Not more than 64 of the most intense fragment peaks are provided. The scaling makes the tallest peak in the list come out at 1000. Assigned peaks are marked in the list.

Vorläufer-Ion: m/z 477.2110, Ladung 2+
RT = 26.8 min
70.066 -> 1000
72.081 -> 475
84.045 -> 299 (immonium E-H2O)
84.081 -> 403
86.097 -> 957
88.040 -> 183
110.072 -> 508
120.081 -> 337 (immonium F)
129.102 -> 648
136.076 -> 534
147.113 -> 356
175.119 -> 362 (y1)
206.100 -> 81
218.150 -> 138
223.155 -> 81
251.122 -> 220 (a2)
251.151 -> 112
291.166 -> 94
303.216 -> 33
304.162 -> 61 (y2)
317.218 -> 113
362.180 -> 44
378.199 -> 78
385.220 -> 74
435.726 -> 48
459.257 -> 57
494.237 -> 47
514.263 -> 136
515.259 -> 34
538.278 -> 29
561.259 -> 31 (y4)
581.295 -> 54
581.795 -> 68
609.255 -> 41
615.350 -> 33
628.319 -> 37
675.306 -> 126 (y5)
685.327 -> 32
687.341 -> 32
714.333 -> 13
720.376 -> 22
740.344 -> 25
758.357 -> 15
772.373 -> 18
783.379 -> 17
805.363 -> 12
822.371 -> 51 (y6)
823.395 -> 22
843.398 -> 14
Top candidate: MFNQEER
Chance of being right: 90%
Not ruled out: none close
Modifications: none
Calculated mass: 952.4073 Da
Mass error: +0.2 ppm
Explained intensity: 18%
Bond coverage: 5 of 6
Taxon: Mus musculus
Neutral mass: 952.407 Da
Order taken from the database: Q4-E5

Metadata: Species sampled: Mus musculus. Sample conditions: material: nuclear extract; extract: GFP-trap immunoprecipitate. The protein sample was treated with trypsin for digestion. Fragmentation: HCD; instrument: Q Exactive HF-X.